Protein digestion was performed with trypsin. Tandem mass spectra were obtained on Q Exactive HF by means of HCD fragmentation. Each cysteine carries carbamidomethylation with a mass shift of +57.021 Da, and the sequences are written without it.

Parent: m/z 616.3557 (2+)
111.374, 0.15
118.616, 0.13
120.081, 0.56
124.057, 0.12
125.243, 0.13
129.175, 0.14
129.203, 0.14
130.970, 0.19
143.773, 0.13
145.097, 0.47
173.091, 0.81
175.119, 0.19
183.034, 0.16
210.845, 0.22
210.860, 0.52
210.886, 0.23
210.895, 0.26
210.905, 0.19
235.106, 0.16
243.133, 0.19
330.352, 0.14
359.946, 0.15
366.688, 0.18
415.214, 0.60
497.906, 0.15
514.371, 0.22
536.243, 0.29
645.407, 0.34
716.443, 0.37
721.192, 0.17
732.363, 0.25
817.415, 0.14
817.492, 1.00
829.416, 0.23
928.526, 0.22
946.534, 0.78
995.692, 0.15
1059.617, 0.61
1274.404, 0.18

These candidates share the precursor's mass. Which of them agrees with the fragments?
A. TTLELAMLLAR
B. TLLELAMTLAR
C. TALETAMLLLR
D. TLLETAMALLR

TALETAMLLLR, listed as C. b and y ions with a match: 1 for A, 1 for B, 9 for C and 1 for D.

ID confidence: 99%
Fragment assignments:
y1+	175.119
y4+	514.371
y5+	645.407
y6+	716.443
y7+	817.492
y8+	946.534
y9+	1059.617
b2+	173.091
b4+	415.214
y8-H2O+	928.526
a2+	145.097
internal LE	243.133